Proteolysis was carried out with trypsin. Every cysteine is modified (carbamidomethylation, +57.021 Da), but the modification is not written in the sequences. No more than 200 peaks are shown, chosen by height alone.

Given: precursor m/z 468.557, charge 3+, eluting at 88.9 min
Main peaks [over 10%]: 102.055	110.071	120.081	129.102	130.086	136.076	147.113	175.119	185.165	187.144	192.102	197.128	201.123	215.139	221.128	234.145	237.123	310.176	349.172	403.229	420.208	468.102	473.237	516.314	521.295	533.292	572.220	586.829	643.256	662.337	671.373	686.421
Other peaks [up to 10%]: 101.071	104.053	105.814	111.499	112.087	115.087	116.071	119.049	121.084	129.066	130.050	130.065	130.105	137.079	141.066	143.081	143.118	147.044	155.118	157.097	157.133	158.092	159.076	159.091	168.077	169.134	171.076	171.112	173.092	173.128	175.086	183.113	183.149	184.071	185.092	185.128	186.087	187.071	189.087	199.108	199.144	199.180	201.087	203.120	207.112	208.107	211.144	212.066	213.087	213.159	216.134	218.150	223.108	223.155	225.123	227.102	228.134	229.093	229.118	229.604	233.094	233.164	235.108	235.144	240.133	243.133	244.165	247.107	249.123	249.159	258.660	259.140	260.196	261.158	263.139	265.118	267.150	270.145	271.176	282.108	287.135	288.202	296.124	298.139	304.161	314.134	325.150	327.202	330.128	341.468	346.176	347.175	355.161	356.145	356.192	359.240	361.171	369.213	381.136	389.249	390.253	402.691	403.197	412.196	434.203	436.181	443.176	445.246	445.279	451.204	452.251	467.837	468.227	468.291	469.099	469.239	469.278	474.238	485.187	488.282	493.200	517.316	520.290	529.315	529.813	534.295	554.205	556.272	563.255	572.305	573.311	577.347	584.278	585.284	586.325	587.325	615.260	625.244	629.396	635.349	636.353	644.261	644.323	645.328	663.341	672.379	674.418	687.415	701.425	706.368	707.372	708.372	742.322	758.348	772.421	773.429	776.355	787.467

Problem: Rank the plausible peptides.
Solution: SPEEEAVELADSK (very high, 99%)

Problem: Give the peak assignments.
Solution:
y1-H2O: 129.102
y2: 234.145
y1: 147.113
y4: 420.208
y5: 533.292
b6: 643.256
imm. E: 102.055
y1-NH3: 130.086
y3: 349.172
y6: 662.337
b5: 572.220
int. PEE: 356.145
b6-H2O: 625.244
y6-H2O: 644.323
int. PEEE: 485.187
a6: 615.260
y2-H2O: 216.134
y6 13C: 663.341
a2: 157.097
b6 13C: 644.261
b3-H2O: 296.124
b3: 314.134
b4: 443.176
b2: 185.092
y5 13C: 534.295
b7: 742.322
y6-H2O 13C: 645.328
b5-H2O: 554.205
int. EEA: 330.128
y5++: 267.150